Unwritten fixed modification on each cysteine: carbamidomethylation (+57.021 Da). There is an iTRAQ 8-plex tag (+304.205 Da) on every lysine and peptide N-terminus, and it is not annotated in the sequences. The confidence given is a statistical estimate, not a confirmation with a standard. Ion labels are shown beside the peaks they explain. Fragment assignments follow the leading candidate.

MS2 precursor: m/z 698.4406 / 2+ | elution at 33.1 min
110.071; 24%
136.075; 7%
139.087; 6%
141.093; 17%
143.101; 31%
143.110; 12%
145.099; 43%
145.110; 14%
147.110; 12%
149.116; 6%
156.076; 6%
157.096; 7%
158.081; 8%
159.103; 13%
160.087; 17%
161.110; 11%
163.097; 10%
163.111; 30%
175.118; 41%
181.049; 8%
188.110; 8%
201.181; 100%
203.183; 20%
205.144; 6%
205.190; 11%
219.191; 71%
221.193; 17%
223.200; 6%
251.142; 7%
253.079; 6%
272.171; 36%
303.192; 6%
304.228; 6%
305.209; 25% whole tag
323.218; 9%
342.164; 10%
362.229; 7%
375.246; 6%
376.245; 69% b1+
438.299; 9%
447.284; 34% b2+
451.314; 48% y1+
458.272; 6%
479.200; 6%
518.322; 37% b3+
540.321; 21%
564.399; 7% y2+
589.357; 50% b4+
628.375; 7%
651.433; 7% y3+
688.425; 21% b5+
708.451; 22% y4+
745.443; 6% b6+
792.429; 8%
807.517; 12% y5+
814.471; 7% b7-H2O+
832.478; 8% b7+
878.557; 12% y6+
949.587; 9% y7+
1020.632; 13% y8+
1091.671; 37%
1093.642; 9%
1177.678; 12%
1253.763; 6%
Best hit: AAAAVGSLK
ID confidence: very strong
Alternative assignments: -
PTMs: only the fixed ones; Formula: C48[13C]14H110N16[15N]2O17; Theoretical neutral mass: 1394.8707 Da; Precursor error: -2.9 ppm; Intensity explained: 33%; Source protein: Clu domain-containing protein (C7M84_025309, A0A3R7MN88); Location: 672-680; Precursor neutral mass: 1394.867 Da; Residues the ladder does not order: none

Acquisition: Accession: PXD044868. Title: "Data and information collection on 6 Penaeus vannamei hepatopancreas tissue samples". The sample material stems from Penaeus vannamei. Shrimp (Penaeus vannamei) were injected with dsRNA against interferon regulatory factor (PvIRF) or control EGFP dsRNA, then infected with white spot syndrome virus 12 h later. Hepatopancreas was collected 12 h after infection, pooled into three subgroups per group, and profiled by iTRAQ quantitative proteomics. Recorded for this sample: material: hepatopancreas; treatment: white spot syndrome virus infection; time: 12 h post infection. Digested with trypsin. Data acquired on Q Exactive HF.